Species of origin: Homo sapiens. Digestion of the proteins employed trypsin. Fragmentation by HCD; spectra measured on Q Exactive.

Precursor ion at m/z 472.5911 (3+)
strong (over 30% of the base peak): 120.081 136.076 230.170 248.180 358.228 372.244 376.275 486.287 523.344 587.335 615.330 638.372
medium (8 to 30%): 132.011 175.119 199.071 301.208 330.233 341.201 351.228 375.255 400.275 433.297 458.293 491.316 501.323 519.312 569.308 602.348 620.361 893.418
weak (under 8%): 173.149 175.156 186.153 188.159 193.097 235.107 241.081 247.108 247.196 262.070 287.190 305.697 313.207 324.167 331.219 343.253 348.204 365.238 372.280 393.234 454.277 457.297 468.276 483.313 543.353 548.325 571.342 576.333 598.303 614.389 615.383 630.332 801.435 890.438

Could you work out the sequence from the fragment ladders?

In neutral form, the 3+ precursor at m/z 472.5911 has a mass of 1414.751 Da.

y series | from C-terminus | start H2O + H+ (19.018):
y1 376.275: +357.257 = K(+229.16)
y2 523.344: +147.069 = F
y3 638.372: +115.028 = D
y4 801.435: +163.063 = Y
Step from the final y ion to the whole peptide (MH+): 614.32 = a stretch that the mass alone does not identify

b ions in order from the N-terminus, measured from a proton (1.007):
b1 358.228: +357.221 = Q with the terminal +229.16
b2 486.287: +128.059 = Q
b3 615.330: +129.043 = E
b5 893.418: +278.088 = possibly D + Y, or M + M(+15.99)
Last b -> MH+ - H2O (whole peptide): 504.33 = possibly F + K(+229.16)

Match = [+229.1629]-QQEYDFK[+229.1629], mass (calc.) = 1414.750 Da.

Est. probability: 0.99
Explained peaks: {"376.275": "y1", "523.344": "y2", "638.372": "y3", "801.435": "y4", "358.228": "b1", "486.287": "b2", "615.330": "b3", "893.418": "b5", "620.361": "y3-H2O", "468.276": "b2-H2O", "598.303": "b3-NH3", "330.233": "a1", "458.293": "a2", "587.335": "a3", "120.081": "immonium F", "136.076": "immonium Y", "230.170": "cleaved tag"}